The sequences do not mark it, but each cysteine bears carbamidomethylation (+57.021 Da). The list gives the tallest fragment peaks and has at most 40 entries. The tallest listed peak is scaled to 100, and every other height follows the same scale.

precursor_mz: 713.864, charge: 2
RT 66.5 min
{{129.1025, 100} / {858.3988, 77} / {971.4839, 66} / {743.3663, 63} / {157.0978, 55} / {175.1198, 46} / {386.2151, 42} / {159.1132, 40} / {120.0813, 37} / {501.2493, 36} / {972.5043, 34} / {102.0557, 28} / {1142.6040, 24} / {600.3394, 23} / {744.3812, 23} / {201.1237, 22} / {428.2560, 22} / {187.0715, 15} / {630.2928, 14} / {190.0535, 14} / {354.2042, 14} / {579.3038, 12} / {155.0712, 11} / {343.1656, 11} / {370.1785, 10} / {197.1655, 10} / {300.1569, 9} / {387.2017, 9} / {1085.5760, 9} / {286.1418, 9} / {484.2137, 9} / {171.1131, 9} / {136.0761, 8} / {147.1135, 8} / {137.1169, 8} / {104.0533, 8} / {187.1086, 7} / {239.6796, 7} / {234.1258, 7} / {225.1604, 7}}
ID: GVEGLIDIENPN[Deamidated]R [65%] or GVEGLIDIEN[Deamidated]PNR [30%]
Same sequence; the site is what is uncertain.
Protein match: 28 kDa heat- and acid-stable phosphoprotein (PDAP1, Q13442); Location: 76-88; Taxon: Homo sapiens; Precursor neutral mass: 1425.713 Da
Interpreted peaks, taking the likeliest candidate:
| m/z | ion |
|---|---|
| 175.1198 | y1 |
| 387.2017 | y3 |
| 501.2493 | y4 |
| 630.2928 | y5 |
| 743.3663 | y6 |
| 858.3988 | y7 |
| 971.4839 | y8 |
| 157.0978 | b2 |
| 286.1418 | b3 |
| 343.1656 | b4 |
| 370.1785 | y3-NH3 |
| 484.2137 | y4-NH3 |
| 129.1025 | a2 |
| 171.1131 | int GL |
| 187.0715 | int EG |
| 300.1569 | int EGL |
| 102.0557 | Imm-E |

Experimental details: Organism: Homo sapiens. Experimental condition: material: cultured colon cancer cells; method: Q Exactive LC-MS/MS. Digestion: trypsin. Fragmentation was done with HCD.